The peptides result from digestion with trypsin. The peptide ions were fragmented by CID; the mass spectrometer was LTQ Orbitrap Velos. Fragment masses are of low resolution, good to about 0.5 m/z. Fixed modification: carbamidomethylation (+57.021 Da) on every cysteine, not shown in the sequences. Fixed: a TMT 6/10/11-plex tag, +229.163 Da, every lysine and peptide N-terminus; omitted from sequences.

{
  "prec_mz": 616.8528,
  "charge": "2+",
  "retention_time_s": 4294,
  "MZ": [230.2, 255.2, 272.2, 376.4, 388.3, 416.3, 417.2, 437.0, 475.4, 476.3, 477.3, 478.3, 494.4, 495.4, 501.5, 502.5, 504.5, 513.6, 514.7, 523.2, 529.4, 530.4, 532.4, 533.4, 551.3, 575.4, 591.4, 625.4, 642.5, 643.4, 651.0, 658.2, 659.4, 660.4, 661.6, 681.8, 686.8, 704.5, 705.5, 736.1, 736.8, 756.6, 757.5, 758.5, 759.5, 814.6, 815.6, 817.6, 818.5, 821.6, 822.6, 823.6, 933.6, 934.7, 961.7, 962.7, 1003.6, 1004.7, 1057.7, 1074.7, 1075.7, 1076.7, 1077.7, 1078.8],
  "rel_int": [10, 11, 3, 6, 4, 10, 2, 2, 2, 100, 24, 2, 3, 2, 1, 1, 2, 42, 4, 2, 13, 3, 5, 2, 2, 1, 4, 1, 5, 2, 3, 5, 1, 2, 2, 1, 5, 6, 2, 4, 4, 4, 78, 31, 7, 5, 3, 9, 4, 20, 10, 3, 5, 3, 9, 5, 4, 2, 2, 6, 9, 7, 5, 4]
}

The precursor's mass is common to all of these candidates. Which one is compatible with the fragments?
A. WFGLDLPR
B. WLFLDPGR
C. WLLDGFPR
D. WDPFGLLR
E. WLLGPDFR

Answer: C
Matched b and y ions stand at 4 for A, 4 for B, 11 for C, 2 for D and 7 for E.

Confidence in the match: 99%
Peak annotations:
y2	272.2
y4	476.3
y5	591.4
y6	704.5
y7	817.6
b1	416.3
b2	529.4
b3	642.5
b4	757.5
b5	814.6
b6	961.7
y2-NH3	255.2
a1	388.3
a2	501.5
a6	933.6
b1 isotope	417.2
y4 isotope	477.3
b2 isotope	530.4
b3 isotope	643.4
y6 isotope	705.5
b4 isotope	758.5
b5 isotope	815.6
y7 isotope	818.5
b6 isotope	962.7